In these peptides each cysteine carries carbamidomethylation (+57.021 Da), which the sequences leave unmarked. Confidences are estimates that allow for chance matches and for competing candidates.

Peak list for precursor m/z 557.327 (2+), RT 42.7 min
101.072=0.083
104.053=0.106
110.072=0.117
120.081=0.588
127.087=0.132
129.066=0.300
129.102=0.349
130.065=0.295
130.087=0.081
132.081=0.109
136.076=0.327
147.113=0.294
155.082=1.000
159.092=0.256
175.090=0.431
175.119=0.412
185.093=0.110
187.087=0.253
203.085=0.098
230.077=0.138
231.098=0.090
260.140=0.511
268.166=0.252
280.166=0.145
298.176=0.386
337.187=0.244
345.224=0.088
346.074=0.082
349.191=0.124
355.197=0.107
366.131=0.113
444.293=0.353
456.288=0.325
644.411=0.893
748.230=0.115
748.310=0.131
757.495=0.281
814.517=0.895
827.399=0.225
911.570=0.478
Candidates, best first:
  MAPGLSIVAVR - very strong, 99%
Modified residues: none; Elemental formula: C49H88N14O13S; Calculated mass: 1112.6376 Da; Matched intensity: 42%; Bonds covered: 7 of 10; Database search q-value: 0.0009
Ions assigned: 175.119 -> y1, 345.224 -> y3, 444.293 -> y4, 644.411 -> y6, 757.495 -> y7, 814.517 -> y8, 911.570 -> y9, 456.288 -> y9++, 203.085 -> b2, 175.090 -> a2, 268.166 -> int(PGL), 355.197 -> int(PGLS), 104.053 -> imm M

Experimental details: The specimen is from Macrostomum lignano. The study identifies the proteins behind temporary adhesion in the flatworm Macrostomum lignano. Adhesive footprints from intact and tail-amputated worms, deglycosylated tail tissue, and lectin PNA pull-downs with blocked-lectin controls were analysed by LC-MS/MS after digestion with different proteases. Sample conditions: strain: DV1; material: tail tissue; extract: deglycosylated. Digestion protease: trypsin. Instrument: Q Exactive (fragmentation by HCD).